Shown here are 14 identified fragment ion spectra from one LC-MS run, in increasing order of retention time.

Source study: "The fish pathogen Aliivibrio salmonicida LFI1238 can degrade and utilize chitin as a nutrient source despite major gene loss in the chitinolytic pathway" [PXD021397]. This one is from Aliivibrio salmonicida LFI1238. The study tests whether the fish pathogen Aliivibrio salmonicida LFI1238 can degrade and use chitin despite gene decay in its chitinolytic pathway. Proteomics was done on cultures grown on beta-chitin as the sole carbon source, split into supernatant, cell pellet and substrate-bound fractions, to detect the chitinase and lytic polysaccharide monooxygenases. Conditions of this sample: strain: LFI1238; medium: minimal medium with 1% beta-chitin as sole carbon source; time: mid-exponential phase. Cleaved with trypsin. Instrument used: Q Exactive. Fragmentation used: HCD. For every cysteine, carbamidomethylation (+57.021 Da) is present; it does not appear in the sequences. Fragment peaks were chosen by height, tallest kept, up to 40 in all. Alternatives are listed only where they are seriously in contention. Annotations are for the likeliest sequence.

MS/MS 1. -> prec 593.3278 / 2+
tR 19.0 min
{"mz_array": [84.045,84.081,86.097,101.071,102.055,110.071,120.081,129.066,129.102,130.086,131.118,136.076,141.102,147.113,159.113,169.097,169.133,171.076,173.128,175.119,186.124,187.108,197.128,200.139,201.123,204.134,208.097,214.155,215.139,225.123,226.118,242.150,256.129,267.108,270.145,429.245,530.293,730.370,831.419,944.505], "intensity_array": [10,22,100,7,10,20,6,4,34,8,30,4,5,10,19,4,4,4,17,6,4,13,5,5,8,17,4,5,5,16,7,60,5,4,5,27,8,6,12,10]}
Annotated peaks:
147.113  y1 +K
204.134  y2 +G
429.245  y4 +PQ
530.293  y5 +T
730.370  y7 +AE
831.419  y8 +T
944.505  y9 +I
242.150  b2 +LQ
129.102  y1-H2O
130.086  y1-NH3
186.124  y2-H2O
187.108  y2-NH3
225.123  b2-NH3
214.155  a2
197.128  internal-IT-H2O
215.139  internal-IT
226.118  internal-PQ
84.045  Imm-E-H2O
84.081  Imm-K-NH3
86.097  Imm-L/I
101.071  Imm-Q
102.055  Imm-E
Proposed sequence: LQITAETPQGK (very high)

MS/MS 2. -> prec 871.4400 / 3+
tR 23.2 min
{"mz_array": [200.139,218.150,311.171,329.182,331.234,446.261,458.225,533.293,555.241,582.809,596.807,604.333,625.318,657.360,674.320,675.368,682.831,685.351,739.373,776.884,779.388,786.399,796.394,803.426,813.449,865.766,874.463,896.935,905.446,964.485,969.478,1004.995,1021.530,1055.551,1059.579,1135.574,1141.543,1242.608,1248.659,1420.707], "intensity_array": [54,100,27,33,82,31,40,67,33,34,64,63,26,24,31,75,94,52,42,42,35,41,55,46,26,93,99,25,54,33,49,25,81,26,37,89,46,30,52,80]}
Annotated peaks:
218.150  y2 +AK
331.234  y3 +L
446.261  y4 +D
533.293  y5 +S
604.333  y6 +A
675.368  y7 +A
803.426  y8 +Q
874.463  y9 +A
1021.530  y10 +F
1135.574  y11 +N
1248.659  y12 +I
1420.707  y14 +GD
779.388  y15++ +H
964.485  y18++ +KNQ
1242.608  y23++
200.139  b2 +KA
329.182  b3 +E
458.225  b4 +E
685.351  b6 +NI
813.449  b7 +K
1055.551  b9 +NQ
596.807  b10++ +H
625.318  b11++ +G
682.831  b12++ +D
739.373  b13++ +I
796.394  b14++ +N
905.446  b16++ +FA
969.478  b17++ +Q
1004.995  b18++ +A
1141.543  b21++ +ASD
657.360  y7-H2O
786.399  y8-NH3
311.171  b3-H2O
555.241  b5-NH3
674.320  b12-NH3++
896.935  b16-NH3++
865.766  parent-NH3+++
Proposed sequence: KAEENIKNQHGDINFAQAASDLAK (very high)

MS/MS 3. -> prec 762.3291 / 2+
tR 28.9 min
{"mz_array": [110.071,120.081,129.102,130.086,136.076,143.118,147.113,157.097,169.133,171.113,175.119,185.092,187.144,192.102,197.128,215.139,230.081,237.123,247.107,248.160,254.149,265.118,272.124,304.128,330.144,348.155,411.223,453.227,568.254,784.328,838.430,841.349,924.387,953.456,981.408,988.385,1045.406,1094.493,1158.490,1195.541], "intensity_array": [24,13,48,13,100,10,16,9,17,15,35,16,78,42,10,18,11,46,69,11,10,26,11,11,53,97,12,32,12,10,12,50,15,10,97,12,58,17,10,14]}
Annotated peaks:
175.119  y1 +R
453.227  y3 +FM
568.254  y4 +D
784.328  y6 +SE
841.349  y7 +G
988.385  y8 +M(ox)
1045.406  y9 +G
1158.490  y10 +I
265.118  b2 +YT
924.387  y8-CH4SO
981.408  y9-CH4SO
1094.493  y10-CH4SO
1195.541  y11-CH4SO
247.107  b2-H2O
348.155  b3-H2O
237.123  a2
143.118  internal-IG-CO
171.113  internal-IG
187.144  internal-TI-CO
197.128  internal-TI-H2O
215.139  internal-TI
120.081  Imm-F
136.076  Imm-Y
Proposed sequence: YTTIGM(ox)GSEDFMR (very high)

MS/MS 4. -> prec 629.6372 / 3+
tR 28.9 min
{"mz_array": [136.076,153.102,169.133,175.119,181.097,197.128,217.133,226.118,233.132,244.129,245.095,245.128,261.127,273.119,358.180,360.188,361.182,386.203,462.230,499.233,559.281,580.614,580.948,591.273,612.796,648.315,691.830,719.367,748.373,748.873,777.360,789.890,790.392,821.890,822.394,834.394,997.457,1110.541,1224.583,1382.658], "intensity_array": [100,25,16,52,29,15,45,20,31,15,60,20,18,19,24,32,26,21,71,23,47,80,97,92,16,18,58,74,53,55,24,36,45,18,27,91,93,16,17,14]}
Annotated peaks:
175.119  y1 +R
361.182  y3 +GE
181.097  y3++
462.230  y4 +T
591.273  y5 +E
719.367  y6 +K
360.188  y6++
834.394  y7 +D
997.457  y8 +Y
499.233  y8++
1110.541  y9 +I
1224.583  y10 +N
612.796  y10++
648.315  y11++ +A
1382.658  y12 +S
691.830  y12++
748.373  y13++ +L
821.890  y14++ +M(ox)
580.614  y15+++ +P
245.128  b2 +FP
777.360  b7
789.890  y14-CH4SO++
217.133  a2
233.132  internal-M(ox)L-CO
244.129  internal-DK
245.095  internal-PM(ox)
261.127  internal-M(ox)L
273.119  internal-SAN
358.180  internal-PM(ox)L
386.203  internal-LSAN
136.076  Imm-Y
580.948  y15+++ M+1
748.873  y13++ M+1
790.392  y14-CH4SO++ M+1
822.394  y14++ M+1
Proposed sequence: FPM(ox)LSANIYDKETGER (very high)

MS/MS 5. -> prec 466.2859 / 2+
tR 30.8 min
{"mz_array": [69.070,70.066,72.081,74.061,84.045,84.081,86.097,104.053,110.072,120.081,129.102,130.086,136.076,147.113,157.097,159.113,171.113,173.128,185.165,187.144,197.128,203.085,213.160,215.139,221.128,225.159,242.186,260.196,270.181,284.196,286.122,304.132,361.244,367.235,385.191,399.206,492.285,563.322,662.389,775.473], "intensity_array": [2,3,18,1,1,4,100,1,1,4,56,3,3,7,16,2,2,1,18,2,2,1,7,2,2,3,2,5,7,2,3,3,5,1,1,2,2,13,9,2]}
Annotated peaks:
147.113  y1 +K
260.196  y2 +L
361.244  y3 +T
492.285  y4 +M
563.322  y5 +A
662.389  y6 +V
775.473  y7 +I
157.097  b2 +GV
270.181  b3 +I
130.086  y1-NH3
129.102  a2
242.186  a3
171.113  internal-VA
185.165  internal-VI-CO
187.144  internal-TL-CO
197.128  internal-TL-H2O
203.085  internal-AM
213.160  internal-VI
215.139  internal-TL
284.196  internal-IVA
286.122  internal-AMT-H2O
304.132  internal-AMT
72.081  Imm-V
74.061  Imm-T
84.081  Imm-K-NH3
86.097  Imm-L/I
104.053  Imm-M
Proposed sequence: GVIVAMTLK (very high)

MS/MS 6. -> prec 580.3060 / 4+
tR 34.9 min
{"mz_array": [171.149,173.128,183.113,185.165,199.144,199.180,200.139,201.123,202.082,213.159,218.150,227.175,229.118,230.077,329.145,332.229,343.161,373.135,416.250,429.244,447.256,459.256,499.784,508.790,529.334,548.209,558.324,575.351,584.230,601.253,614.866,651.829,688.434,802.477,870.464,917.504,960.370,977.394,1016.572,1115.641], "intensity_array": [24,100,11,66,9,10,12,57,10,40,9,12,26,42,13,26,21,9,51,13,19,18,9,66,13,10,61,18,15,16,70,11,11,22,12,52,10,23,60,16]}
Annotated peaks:
332.229  y3 +GKK
447.256  y4 +D
575.351  y5 +K
688.434  y6 +L
802.477  y7 +N
917.504  y8 +D
459.256  y8++
1016.572  y9 +V
508.790  y9++
1115.641  y10 +V
558.324  y10++
614.866  y11++ +L
201.123  b2 +SL
601.253  b6
977.394  b9 +FND
429.244  y4-H2O
499.784  y9-H2O++
183.113  b2-H2O
584.230  b6-NH3
960.370  b9-NH3
173.128  a2
171.149  internal-VV-CO
185.165  internal-LV-CO
199.144  internal-VV
199.180  internal-IL-CO
202.082  internal-ND-CO
213.159  internal-LV
227.175  internal-IL
229.118  internal-DI
230.077  internal-ND
329.145  internal-VDN
343.161  internal-LND
Proposed sequence: SLNDNGFNDILVVDNLKDGKK (very high)

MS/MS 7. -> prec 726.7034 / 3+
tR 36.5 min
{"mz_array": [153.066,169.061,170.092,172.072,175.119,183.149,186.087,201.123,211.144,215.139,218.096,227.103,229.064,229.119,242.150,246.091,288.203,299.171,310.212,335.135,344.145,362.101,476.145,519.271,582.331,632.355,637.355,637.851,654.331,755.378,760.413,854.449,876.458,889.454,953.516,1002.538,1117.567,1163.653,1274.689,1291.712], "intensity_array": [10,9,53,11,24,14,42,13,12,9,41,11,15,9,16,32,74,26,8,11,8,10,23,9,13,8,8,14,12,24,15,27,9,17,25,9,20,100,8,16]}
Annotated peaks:
175.119  y1 +R
288.203  y2 +I
654.331  y5 +HND
755.378  y6 +T
854.449  y7 +V
953.516  y8 +V
1163.653  y10 +PI
582.331  y10++
1291.712  y11 +Q
246.091  b2 +NM
476.145  b4 +DD
1274.689  y11-NH3
637.355  y11-H2O++
637.851  y11-NH3++
229.064  b2-NH3
218.096  a2
183.149  internal-PI-CO
186.087  internal-GQ
201.123  internal-VT
211.144  internal-PI
229.119  internal-DI
242.150  internal-QI
299.171  internal-IGQ
310.212  internal-PIV
344.145  internal-DDI
362.101  internal-MDD
Proposed sequence: NMDDIGQIQPIVVTHNDIR (very high)

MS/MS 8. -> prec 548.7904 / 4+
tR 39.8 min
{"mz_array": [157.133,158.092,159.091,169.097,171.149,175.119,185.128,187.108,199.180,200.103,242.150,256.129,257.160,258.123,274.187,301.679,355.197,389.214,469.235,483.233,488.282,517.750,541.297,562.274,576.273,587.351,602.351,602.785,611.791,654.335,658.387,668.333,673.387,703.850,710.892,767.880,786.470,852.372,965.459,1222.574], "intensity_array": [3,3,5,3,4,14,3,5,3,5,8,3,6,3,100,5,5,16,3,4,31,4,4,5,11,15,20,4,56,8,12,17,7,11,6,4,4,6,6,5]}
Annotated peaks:
175.119  y1 +R
274.187  y2 +V
389.214  y3 +D
488.282  y4 +V
587.351  y5 +V
658.387  y6 +A
852.372  b7
965.459  b8 +I
483.233  b8++
576.273  b9++ +W
1222.574  b10 +A
611.791  b10++
668.333  b11++ +I
703.850  b12++ +A
767.880  b13++ +Q
158.092  y1-NH3
257.160  y2-NH3
602.785  b10-H2O++
157.133  internal-AI-CO
185.128  internal-AI
200.103  internal-AQ
258.123  internal-WA
159.091  Imm-W
Proposed sequence: STFNQHHIWAIAQAVVDVR (very high)

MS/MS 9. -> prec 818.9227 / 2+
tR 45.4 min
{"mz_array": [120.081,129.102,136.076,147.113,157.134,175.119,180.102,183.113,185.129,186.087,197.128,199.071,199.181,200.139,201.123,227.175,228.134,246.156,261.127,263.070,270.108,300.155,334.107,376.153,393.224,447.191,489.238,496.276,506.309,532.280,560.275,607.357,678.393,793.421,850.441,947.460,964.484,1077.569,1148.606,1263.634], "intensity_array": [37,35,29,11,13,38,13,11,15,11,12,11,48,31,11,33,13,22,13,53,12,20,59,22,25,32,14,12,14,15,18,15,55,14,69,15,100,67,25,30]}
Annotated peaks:
175.119  y1 +R
246.156  y2 +A
393.224  y3 +F
506.309  y4 +L
607.357  y5 +T
678.393  y6 +A
793.421  y7 +D
850.441  y8 +G
964.484  y9 +N
1077.569  y10 +L
1148.606  y11 +A
1263.634  y12 +D
227.175  b2 +LL
489.238  b4 +M(ox)D
560.275  b5 +A
947.460  y9-NH3
496.276  b5-CH4SO
199.181  a2
532.280  a5
157.134  internal-AL-CO
185.129  internal-AL
200.139  internal-LN-CO
228.134  internal-LN
261.127  internal-LM(ox)
263.070  internal-M(ox)D
300.155  internal-DAL
334.107  internal-M(ox)DA
376.153  internal-LM(ox)D
447.191  internal-LM(ox)DA
120.081  Imm-F
Proposed sequence: LLM(ox)DALNGDATLFAR (very high)

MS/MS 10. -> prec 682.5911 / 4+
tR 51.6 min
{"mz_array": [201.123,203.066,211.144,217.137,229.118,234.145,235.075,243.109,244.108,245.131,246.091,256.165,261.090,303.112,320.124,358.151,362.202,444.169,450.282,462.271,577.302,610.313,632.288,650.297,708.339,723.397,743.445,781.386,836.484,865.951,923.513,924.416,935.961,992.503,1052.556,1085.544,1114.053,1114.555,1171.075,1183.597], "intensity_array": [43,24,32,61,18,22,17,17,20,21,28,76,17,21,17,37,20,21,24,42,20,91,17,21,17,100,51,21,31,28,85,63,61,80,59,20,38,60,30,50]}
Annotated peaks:
450.282  y3 +FKR
610.313  y4 +C
723.397  y5 +L
362.202  y5++
836.484  y6 +L
923.513  y7 +S
1052.556  y8 +E
1183.597  y9 +M
935.961  y15++
992.503  y16++ +L
1085.544  y17++ +W
1114.053  y18++ +G
1171.075  y19++ +N
256.165  b3 +AAI
201.123  internal-LS
217.137  internal-IM-CO
244.108  internal-GW
245.131  internal-IM
246.091  internal-MN
261.090  internal-ME
303.112  internal-MNG
358.151  internal-NGW
1114.555  y18++ M+1
Proposed sequence: AAIMNGWLSERDTVMESLLCFKR (very high)

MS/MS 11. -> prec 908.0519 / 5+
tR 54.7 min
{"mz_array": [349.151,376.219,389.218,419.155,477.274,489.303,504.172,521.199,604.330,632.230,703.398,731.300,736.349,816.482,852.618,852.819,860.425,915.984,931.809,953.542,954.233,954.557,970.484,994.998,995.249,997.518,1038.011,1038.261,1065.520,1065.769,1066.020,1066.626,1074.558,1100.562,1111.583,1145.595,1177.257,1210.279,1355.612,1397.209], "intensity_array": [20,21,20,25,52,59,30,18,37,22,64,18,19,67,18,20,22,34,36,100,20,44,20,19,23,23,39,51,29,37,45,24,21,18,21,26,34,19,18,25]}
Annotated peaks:
376.219  y4
489.303  y5 +L
604.330  y6 +D
703.398  y7 +V
816.482  y8 +L
953.542  y9 +H
477.274  y9++
1066.626  y10 +L
915.984  y17++
997.518  y18++ +Y
1397.209  y25++
931.809  y25+++
389.218  b3 +LFQ
349.151  internal-YGQ
Proposed sequence: LFQGDYGQVTEYKVDPAEQFNLYHQAGANWLHLVDLTGAK (high)

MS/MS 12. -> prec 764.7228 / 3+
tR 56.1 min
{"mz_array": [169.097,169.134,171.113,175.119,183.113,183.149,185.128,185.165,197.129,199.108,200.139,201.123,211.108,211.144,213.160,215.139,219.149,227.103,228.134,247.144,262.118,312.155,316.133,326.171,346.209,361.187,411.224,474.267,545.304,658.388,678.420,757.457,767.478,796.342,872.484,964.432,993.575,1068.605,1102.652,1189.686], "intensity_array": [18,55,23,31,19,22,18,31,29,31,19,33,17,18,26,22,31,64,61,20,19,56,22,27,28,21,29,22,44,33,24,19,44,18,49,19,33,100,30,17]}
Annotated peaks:
346.209  y3 +AQK
474.267  y4 +Q
545.304  y5 +A
658.388  y6 +L
757.457  y7 +V
872.484  y8 +D
1068.605  y10 +PV
247.144  b2 +VF
361.187  b3 +N
796.342  b7
964.432  b9 +PA
219.149  a2
312.155  internal-PVD
316.133  internal-PAM(ox)
411.224  internal-PVDV
Proposed sequence: VFNFCAGPAM(ox)LPVDVLAQAQK (very high)

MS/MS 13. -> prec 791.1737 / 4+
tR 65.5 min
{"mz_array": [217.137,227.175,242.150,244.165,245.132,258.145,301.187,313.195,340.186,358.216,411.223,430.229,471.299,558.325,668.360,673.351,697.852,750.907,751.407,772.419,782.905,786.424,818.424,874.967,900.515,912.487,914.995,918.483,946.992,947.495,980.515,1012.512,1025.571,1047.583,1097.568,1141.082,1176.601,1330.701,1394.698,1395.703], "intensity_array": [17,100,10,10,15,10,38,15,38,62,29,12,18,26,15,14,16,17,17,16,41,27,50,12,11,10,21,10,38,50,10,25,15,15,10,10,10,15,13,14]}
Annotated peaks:
244.165  y2 +PK
301.187  y3 +G
430.229  y4 +E
558.325  y5 +K
673.351  y6 +D
772.419  y7 +V
258.145  y7+++
900.515  y8 +K
1047.583  y9 +F
1394.698  y12 +AEM(ox)
697.852  y12++
782.905  y14++ +GI
818.424  y15++ +A
874.967  y16++ +I
918.483  y17++ +S
946.992  y18++ +G
1012.512  y19++ +M
1097.568  y21++ +GL
1141.082  y22++ +S
1176.601  y23++ +A
227.175  b2 +II
358.216  b3 +M
471.299  b4 +L
1025.571  b10
1330.701  y12-CH4SO
750.907  y14-CH4SO++
786.424  y15-CH4SO++
914.995  y18-CH4SO++
980.515  y19-CH4SO++
217.137  internal-IM-CO
242.150  internal-IAG
245.132  internal-IM
340.186  internal-PLE
411.223  internal-PLEA
751.407  y14-CH4SO++ M+1
947.495  y18++ M+1
1395.703  y12 M+1
Proposed sequence: IIMLPLEASGLMGSIAGIAEM(ox)FKVDKEGPK (very high)

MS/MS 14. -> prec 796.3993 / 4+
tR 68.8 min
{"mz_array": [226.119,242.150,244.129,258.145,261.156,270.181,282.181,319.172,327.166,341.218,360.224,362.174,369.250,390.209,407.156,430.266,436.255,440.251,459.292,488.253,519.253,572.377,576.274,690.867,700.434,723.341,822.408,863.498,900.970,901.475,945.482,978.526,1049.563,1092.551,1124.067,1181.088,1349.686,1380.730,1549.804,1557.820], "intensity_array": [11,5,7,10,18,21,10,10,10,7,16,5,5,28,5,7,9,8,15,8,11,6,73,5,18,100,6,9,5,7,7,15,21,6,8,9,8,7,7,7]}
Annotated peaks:
319.172  y3 +GSR
390.209  y4 +A
519.253  y5 +E
576.274  y6 +G
723.341  y7 +F
362.174  y7++
822.408  y8 +V
270.181  b3 +GVI
369.250  b4 +V
1557.820  b15
900.970  b17++ +KD
1124.067  b21++
1181.088  b22++ +N
1380.730  b14-CH4SO
244.129  internal-KD
258.145  internal-KE
488.253  internal-IKDM
901.475  b17++ M+1
Proposed sequence: GVIVAM(ox)TLKEAEDAIKDMLSDNVFGEAGSR (high)